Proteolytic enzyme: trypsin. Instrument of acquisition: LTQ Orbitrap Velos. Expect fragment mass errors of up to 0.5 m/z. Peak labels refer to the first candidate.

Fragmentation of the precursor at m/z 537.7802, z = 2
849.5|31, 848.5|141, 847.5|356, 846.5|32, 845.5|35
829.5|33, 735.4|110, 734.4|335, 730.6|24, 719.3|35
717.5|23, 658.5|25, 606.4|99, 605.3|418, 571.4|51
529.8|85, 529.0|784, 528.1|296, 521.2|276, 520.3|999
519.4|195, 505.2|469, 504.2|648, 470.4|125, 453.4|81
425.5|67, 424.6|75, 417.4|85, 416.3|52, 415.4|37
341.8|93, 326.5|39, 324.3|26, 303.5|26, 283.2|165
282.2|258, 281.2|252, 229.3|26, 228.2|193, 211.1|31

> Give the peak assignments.
417.4 is y3; 504.2 is y4; 605.3 is y5; 734.4 is y6; 847.5 is y7; 228.2 is b2; 470.4 is b4; 571.4 is b5; 658.5 is b6; 829.5 is y7-H2O; 211.1 is b2-NH3; 324.3 is b3-NH3; 529.0 is precursor-H2O++; 606.4 is y5 isotope; 735.4 is y6 isotope; 848.5 is y7 isotope

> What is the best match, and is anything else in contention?
#1 LNLETSNQR [0.99]

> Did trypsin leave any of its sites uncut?
No, none.

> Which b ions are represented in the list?
b2, b4, b5 and b6.